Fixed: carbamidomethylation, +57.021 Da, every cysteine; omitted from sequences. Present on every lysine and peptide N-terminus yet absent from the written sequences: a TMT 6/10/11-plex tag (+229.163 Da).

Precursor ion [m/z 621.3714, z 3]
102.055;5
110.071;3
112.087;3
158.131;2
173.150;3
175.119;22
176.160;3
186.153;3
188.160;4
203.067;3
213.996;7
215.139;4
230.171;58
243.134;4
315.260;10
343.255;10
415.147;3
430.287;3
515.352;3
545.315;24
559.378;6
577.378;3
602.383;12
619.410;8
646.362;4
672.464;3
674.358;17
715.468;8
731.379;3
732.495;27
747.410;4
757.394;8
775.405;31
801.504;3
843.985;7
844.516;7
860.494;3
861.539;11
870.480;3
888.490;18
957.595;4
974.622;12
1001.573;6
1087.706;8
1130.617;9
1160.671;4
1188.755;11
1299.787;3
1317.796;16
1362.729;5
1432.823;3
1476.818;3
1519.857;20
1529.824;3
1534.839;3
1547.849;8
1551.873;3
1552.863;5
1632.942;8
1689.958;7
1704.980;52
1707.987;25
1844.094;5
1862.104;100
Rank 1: LSDETLLEISKR
Conf.: near certain, 99%
Molecular formula: C76[13C]8H146N18[15N]2O26
Monoisotopic mass: 1861.0926 Da
Precursor mass error: -0.1 ppm
Explained intensity: 73%
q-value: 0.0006
Protein: Hexokinase-2 (HK2, P52789)
Protein positions: 31-42
Organism: Homo sapiens
Observed mass: 1861.092 Da
Fragment matches: 175.12 (y1+), 619.41 (y3+), 732.50 (y4+), 861.54 (y5+), 974.62 (y6+), 1087.71 (y7+), 1188.76 (y8+), 1317.80 (y9+), 1432.82 (y10+), 1519.86 (y11+), 343.26 (b1+), 430.29 (b2+), 545.32 (b3+), 674.36 (b4+), 775.41 (b5+), 888.49 (b6+), 1001.57 (b7+), 1130.62 (b8+), 515.35 (y2-NH3+), 602.38 (y3-NH3+), 715.47 (y4-NH3+), 844.52 (y5-NH3+), 957.60 (y6-NH3+), 1299.79 (y9-H2O+), 757.39 (b5-H2O+), 870.48 (b6-H2O+), 315.26 (a1+), 646.36 (a4+), 747.41 (a5+), 860.49 (a6+), 1862.10 (parent+), 203.07 (SD internal), 215.14 (TL internal), 243.13 (LE internal), 102.06 (immonium E), 112.09 (immonium R-NH3), 230.17 (tag ion)

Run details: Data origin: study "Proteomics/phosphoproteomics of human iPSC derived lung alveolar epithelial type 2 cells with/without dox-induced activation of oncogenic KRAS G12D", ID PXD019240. The sample analysed here came from Homo sapiens. Conditions of this sample: strain: iPSC line with NKX2-1 GFP and SFTPC tdTomato reporters; material: iPSC-derived alveolar epithelial type 2 cells; genotype: doxycycline-inducible KRAS G12D in AAVS1; extract: whole proteome; tmt mix: doxycycline vs vehicle. Protein cleavage by trypsin. The instrument in this experiment was Q Exactive HF-X. Fragment m/z values are singly charged equivalents where a charge could be assigned, and as recorded otherwise.